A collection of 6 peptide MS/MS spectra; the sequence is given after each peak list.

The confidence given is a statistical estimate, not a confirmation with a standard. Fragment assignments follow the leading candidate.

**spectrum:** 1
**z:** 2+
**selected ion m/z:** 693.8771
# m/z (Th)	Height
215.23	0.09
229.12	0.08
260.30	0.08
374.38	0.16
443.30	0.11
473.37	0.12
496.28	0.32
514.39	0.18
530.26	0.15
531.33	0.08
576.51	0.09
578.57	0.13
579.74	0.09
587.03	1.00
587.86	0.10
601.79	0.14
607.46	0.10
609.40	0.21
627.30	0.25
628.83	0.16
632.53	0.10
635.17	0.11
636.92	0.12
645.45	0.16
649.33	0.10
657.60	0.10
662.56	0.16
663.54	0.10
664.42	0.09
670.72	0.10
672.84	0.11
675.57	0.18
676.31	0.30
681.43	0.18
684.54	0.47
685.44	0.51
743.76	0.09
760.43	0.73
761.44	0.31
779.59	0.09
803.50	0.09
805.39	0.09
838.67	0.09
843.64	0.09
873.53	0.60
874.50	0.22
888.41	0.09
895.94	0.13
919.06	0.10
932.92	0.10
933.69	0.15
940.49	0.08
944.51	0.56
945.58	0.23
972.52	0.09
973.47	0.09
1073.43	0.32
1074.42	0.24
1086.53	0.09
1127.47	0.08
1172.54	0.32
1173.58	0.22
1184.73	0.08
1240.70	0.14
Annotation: 260.30 y(2)+ +LK; 530.26 y(5)+ +NGV; 645.45 y(6)+ +D; 760.43 y(7)+ +D; 873.53 y(8)+ +I; 944.51 y(9)+ +A; 1073.43 y(10)+ +E; 1172.54 y(11)+ +V; 587.03 y(11)++; 215.23 b(2)+ +TI; 443.30 b(4)+ +VE; 514.39 b(5)+ +A; 627.30 b(6)+ +I; 1127.47 b(11)+; 1240.70 b(12)+ +L; 496.28 b(5)-H2O+; 609.40 b(6)-H2O+; 684.54 precursor-H2O++; 761.44 y(7)+ isotope; 874.50 y(8)+ isotope; 945.58 y(9)+ isotope; 1074.42 y(10)+ isotope; 1173.58 y(11)+ isotope
Candidate: TIVEAIDDNGVLK
Certainty: 99%
Calculated monoisotopic mass: 1385.7402 Da

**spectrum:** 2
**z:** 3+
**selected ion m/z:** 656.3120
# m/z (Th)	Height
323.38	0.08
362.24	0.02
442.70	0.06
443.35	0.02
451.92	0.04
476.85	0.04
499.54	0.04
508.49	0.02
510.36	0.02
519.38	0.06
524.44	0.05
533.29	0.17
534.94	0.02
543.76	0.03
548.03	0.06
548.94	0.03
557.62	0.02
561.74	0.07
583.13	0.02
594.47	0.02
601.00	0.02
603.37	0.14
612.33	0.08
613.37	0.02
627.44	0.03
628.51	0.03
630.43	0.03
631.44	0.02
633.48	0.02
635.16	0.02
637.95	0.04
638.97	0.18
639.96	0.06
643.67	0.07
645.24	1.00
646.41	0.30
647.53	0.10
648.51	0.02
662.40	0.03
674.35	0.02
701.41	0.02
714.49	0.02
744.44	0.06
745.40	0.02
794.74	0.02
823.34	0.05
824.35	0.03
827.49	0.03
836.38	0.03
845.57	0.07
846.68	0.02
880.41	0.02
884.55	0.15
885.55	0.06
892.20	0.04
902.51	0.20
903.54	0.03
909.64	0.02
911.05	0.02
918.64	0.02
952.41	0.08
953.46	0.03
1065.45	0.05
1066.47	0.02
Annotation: 362.24 y(3)+ +SQK; 645.24 y(5)+ +PW; 323.38 y(5)++; 744.44 y(6)+ +V; 845.57 y(7)+ +T; 902.51 y(8)+ +G; 451.92 y(8)++; 630.43 y(11)++ +DEL; 823.34 b(7)+; 952.41 b(8)+ +E; 476.85 b(8)++; 1065.45 b(9)+ +L; 533.29 b(9)++; 561.74 b(10)++ +G; 612.33 b(11)++ +T; 827.49 y(7)-H2O+; 884.55 y(8)-H2O+; 603.37 b(11)-H2O++; 646.41 y(5)+ isotope; 745.40 y(6)+ isotope; 824.35 b(7)+ isotope; 846.68 y(7)+ isotope; 885.55 y(8)-H2O+ isotope; 903.54 y(8)+ isotope; 953.46 b(8)+ isotope; 1066.47 b(9)+ isotope
Candidate: MFKDEGDELGTVPWSQK
Certainty: 99%
Calculated monoisotopic mass: 1965.9142 Da

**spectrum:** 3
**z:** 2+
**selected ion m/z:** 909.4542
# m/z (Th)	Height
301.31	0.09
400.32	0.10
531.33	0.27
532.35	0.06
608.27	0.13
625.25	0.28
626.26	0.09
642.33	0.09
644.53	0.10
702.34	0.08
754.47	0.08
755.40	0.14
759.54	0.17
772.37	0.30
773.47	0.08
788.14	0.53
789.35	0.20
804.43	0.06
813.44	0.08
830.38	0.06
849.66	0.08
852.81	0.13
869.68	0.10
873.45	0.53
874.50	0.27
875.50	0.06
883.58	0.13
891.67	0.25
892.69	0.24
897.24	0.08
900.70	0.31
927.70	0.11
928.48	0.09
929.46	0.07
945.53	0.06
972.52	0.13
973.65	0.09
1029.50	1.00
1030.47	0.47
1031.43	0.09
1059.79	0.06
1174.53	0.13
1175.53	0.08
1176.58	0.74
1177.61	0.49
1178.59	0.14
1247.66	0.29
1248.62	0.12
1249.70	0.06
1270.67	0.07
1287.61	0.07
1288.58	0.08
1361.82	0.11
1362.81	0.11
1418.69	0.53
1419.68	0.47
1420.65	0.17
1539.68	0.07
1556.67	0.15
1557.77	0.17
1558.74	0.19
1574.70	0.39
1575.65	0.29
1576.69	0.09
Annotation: 531.33 y(5)+; 873.45 y(8)+ +NDI; 972.52 y(9)+ +V; 1029.50 y(10)+ +G; 1176.58 y(11)+ +F; 1247.66 y(12)+ +A; 1361.82 y(13)+ +N; 1418.69 y(14)+ +G; 788.14 y(16)++ +GV; 400.32 b(4)+; 642.33 b(7)+ +GNA; 789.35 b(8)+ +F; 945.53 b(10)+ +GV; 1174.53 b(12)+ +ND; 1287.61 b(13)+ +I; 625.25 b(7)-NH3+; 772.37 b(8)-NH3+; 1270.67 b(13)-NH3+; 1556.67 b(16)-H2O+; 759.54 y(7)+ or y(15)++; 1557.77 y(16)-NH3+ or b(16)-NH3+; 1574.70 y(16)+ or b(16)+; 900.70 precursor-H2O++; 532.35 y(5)+ isotope; 626.26 b(7)-NH3+ isotope; 773.47 b(8)-NH3+ isotope; 874.50 y(8)+ isotope; 973.65 y(9)+ isotope; 1030.47 y(10)+ isotope; 1175.53 b(12)+ isotope; 1177.61 y(11)+ isotope; 1248.62 y(12)+ isotope; 1362.81 y(13)+ isotope; 1419.68 y(14)+ isotope
Candidate: NEGVGNAFGVNDISSIPK
Certainty: 99%
Calculated monoisotopic mass: 1816.8955 Da

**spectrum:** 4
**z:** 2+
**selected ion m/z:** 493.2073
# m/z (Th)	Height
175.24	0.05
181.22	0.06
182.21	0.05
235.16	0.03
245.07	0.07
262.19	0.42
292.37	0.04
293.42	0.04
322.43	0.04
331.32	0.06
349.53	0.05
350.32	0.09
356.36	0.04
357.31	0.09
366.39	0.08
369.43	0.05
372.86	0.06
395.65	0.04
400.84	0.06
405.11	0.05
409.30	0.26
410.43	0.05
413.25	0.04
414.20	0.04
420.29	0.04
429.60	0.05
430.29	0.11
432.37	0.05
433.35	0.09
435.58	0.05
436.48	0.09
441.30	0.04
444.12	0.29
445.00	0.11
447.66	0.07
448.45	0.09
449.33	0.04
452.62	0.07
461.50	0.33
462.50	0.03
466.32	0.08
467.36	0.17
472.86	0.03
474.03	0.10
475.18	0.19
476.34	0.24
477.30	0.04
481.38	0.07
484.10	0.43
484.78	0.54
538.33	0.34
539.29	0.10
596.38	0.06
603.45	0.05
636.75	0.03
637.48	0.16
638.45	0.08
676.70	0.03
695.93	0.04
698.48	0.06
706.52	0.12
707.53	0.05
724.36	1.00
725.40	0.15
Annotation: 175.24 y(1)+ +R; 409.30 y(3)+ +SM(+15.99); 538.33 y(4)+ +E; 637.48 y(5)+ +V; 724.36 y(6)+ +S; 436.48 y(7)++ +M(+15.99); 262.19 b(2)+ +NM(+15.99); 245.07 b(2)-NH3+; 430.29 b(4)-H2O+; 420.29 a(4)+; 484.10 precursor-H2O++; 410.43 y(3)+ isotope; 539.29 y(4)+ isotope; 638.45 y(5)+ isotope; 725.40 y(6)+ isotope
Candidate: NM(+15.99)SVESM(+15.99)R
Certainty: 99%
Calculated monoisotopic mass: 984.4005 Da

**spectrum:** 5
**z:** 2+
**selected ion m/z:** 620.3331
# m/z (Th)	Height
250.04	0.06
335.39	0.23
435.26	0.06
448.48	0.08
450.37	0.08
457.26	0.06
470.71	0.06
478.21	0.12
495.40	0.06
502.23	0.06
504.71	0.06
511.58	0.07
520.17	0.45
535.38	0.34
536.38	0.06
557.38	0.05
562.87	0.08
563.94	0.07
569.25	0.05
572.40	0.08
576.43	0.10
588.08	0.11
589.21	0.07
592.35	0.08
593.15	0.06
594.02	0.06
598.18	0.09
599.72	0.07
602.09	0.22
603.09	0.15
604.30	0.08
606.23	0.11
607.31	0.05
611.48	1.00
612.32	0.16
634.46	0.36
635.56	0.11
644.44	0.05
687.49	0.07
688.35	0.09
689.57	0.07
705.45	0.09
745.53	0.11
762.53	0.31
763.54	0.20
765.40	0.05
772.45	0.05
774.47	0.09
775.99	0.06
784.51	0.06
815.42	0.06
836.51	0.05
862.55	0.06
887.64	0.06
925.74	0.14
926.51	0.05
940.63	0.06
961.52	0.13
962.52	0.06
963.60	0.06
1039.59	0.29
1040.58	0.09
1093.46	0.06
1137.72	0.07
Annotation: 335.39 y(3)+ +STK; 448.48 y(4)+ +I; 535.38 y(5)+ +S; 634.46 y(6)+ +V; 762.53 y(7)+ +Q; 925.74 y(8)+ +Y; 1039.59 y(9)+ +N; 520.17 y(9)++; 478.21 b(4)+; 606.23 b(5)+ +Q; 705.45 b(6)+ +V; 745.53 y(7)-NH3+; 687.49 b(6)-H2O+; 688.35 b(6)-NH3+; 774.47 b(7)-H2O+; 887.64 b(8)-H2O+; 450.37 a(4)+; 611.48 precursor-H2O++; 536.38 y(5)+ isotope; 607.31 b(5)+ isotope; 635.56 y(6)+ isotope; 1040.58 y(9)+ isotope
Candidate: LSNYQVSISTK
Certainty: 99%
Calculated monoisotopic mass: 1238.6507 Da

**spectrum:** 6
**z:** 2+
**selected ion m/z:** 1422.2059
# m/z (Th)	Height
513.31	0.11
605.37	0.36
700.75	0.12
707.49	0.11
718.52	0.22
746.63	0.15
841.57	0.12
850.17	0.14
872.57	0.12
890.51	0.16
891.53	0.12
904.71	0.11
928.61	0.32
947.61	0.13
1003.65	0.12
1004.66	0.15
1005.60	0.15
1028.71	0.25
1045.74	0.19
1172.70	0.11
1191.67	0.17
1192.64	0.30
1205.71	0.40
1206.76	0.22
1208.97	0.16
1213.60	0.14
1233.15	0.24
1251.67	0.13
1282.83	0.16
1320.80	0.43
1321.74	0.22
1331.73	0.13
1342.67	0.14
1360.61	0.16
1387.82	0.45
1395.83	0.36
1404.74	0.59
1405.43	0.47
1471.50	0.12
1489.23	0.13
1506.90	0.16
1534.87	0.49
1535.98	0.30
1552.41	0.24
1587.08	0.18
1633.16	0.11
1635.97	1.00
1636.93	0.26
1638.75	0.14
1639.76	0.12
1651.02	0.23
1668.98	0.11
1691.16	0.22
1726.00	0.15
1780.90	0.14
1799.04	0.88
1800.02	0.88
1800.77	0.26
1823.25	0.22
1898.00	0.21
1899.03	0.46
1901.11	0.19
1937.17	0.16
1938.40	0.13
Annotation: 605.37 y(6)+; 718.52 y(7)+ +L; 890.51 y(9)+ +TA; 1003.65 y(10)+ +I; 1205.71 y(12)+ +SD; 1320.80 y(13)+ +D; 1534.87 y(15)+ +LT; 1635.97 y(16)+ +T; 1799.04 y(17)+ +Y; 1898.00 y(18)+ +V; 1045.74 b(10)+; 1726.00 b(16)+; 872.57 y(9)-H2O+; 928.61 b(9)-H2O+; 1028.71 b(10)-NH3+; 1191.67 b(11)-NH3+; 1506.90 b(14)-NH3+; 1404.74 y(14)-NH3+ or b(13)-H2O+; 1206.76 y(12)+ isotope; 1321.74 y(13)+ isotope; 1535.98 y(15)+ isotope; 1636.93 y(16)+ isotope; 1800.02 y(17)+ isotope
Candidate: QATVTGTTWVYTLTDSDITALGQGSEK
Certainty: 90%
Calculated monoisotopic mass: 2842.3872 Da

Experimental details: Organisms in this study: Bathymodiolus thermophilus and Bathymodiolus azoricus. The digest was prepared with trypsin. Fragment masses are of low resolution, good to about 0.5 m/z.